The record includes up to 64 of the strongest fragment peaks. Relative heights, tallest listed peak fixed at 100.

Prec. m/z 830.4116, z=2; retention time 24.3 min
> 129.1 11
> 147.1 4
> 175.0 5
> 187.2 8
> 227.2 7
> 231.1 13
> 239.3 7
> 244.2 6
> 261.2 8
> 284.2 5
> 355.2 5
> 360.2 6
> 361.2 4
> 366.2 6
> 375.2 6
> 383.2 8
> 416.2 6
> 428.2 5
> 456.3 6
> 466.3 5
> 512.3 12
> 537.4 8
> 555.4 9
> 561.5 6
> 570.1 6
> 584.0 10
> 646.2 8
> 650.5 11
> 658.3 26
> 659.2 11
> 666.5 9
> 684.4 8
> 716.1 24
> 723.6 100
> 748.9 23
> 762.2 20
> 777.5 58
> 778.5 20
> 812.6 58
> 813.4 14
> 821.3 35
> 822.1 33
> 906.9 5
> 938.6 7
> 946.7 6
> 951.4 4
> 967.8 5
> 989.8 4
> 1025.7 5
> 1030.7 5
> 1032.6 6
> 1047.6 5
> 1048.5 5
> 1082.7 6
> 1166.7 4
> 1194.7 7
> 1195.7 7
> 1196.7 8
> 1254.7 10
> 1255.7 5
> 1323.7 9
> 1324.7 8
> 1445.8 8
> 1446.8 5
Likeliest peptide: LTPETATHYHFTNK, 0.90
PTMs: none
Formula: C75H110N20O23
Monoisotopic mass: 1658.8053 Da
Intensity explained: 26%
Observed mass: 1658.809 Da
Fragment assignments: 129.1 = y1-H2O; 147.1 = y1; 187.2 = a2; 244.2 = y2-NH3; 261.2 = y2; 284.2 = a3; 646.2 = y5; 723.6 = y12^2+; 821.3 = parent-H2O^2+; 1047.6 = y8; 1445.8 = y12; 1446.8 = y12 isotope

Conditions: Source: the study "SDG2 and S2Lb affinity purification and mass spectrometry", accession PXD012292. The origin of the sample is Arabidopsis thaliana. Anti-GFP or anti-MYC trap immunoprecipitation from 10-day-old seedlings in modified RIPA buffer; single SDS-PAGE gel slice, in-gel trypsin/LysC digestion; nanoLC C18 100-min gradient on Orbitrap Fusion, HCD MS/MS in ion trap. Sample conditions: material: seedlings; time: 10 days old. Proteins were digested with trypsin. The spectra were recorded on Orbitrap Fusion. Low-resolution MS/MS; allow 0.5 m/z on fragment masses.